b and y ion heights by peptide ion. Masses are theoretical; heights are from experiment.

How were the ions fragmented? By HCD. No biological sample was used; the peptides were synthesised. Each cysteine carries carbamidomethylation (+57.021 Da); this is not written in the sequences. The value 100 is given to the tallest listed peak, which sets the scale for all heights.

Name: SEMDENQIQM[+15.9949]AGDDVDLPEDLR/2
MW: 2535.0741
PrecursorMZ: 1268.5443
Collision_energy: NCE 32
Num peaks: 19
175.119 8 y1
217.082 8 b2
288.203 38 y2
403.230 5 y3
463.149 3 b4
592.192 4 b5
629.325 100 y5
706.235 3 b6
742.409 35 y6
834.293 19 b7
857.436 24 y7
947.378 11 b8
956.505 15 y8
1071.532 13 y9
1186.559 8 y10
1243.580 31 y11
1314.617 24 y12
1461.653 17 y13
1589.711 5 y14

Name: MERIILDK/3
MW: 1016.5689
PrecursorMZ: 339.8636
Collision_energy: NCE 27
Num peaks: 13
147.113 28 y1
209.099 3 b3(2+)
262.140 30 y2
265.641 2 b4(2+)
322.183 3 b5(2+)
375.224 29 y3
379.250 15 y6(2+)
417.191 14 b3
443.771 100 y7(2+)
488.308 6 y4
530.276 18 b4
601.392 2 y5
643.360 7 b5

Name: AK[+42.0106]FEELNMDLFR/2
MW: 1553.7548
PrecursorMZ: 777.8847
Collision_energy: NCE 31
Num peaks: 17
175.119 7 y1
242.150 68 b2
322.187 5 y2
389.218 15 b3
435.271 15 y3
518.261 3 b4
519.258 1 y8(2+)
550.298 9 y4
647.304 3 b5
681.339 8 y5
742.366 2 y11(2+)
760.388 2 b6
795.382 29 y6
908.466 29 y7
1037.508 29 y8
1166.551 47 y9
1313.620 100 y10

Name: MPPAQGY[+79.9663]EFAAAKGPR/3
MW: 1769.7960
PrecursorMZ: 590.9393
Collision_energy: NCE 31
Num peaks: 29
175.119 4 y1
229.101 14 b2
264.666 5 y5(2+)
272.172 5 y2
300.185 13 y6(2+)
326.153 6 b3
329.193 26 y3
335.703 9 y7(2+)
397.190 2 b4
409.238 6 y8(2+)
457.288 17 y4
525.249 3 b5
528.325 25 y5
582.270 3 b6
595.274 3 y10(2+)
599.362 28 y6
623.784 14 y11(2+)
670.399 19 y7
687.814 5 y12(2+)
723.332 21 y13(2+)
771.859 100 y14(2+)
817.468 10 y8
820.385 29 y15(2+)
825.300 1 b7
946.510 7 y9
954.343 7 b8
1101.411 3 b9
1189.540 5 y10
1246.562 12 y11

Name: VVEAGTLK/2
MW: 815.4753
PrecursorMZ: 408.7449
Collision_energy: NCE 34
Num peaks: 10
147.113 24 y1
199.144 28 b2
260.197 30 y2
328.187 1 b3
359.211 2 y7(2+)
361.245 9 y3
418.266 22 y4
489.303 43 y5
618.346 100 y6
717.414 40 y7

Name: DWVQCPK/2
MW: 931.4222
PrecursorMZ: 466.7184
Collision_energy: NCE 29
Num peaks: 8
147.113 6 y1
244.166 28 y2
302.114 47 b2
316.165 1 y5(2+)
401.182 3 b3
404.196 31 y3
532.255 35 y4
631.323 100 y5

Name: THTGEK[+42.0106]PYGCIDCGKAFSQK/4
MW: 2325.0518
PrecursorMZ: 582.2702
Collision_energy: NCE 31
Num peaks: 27
147.113 16 y1
239.114 39 b2
275.171 4 y2
340.162 19 b3
348.669 34 b6(2+)
362.203 16 y3
397.196 9 b7(2+)
463.232 12 y8(2+)
507.238 3 b9(2+)
509.272 12 y4
520.745 11 y9(2+)
526.226 22 b5
544.250 55 y14(3+)
577.287 20 y10(2+)
580.309 17 y5
600.952 2 y15(3+)
657.302 20 y11(2+)
685.813 100 y12(2+)
696.331 90 b6
765.425 14 y7
767.345 39 y13(2+)
815.871 80 y14(2+)
900.924 2 y15(2+)
925.456 22 y8
1040.483 31 y9
1153.567 11 y10
1370.619 6 y12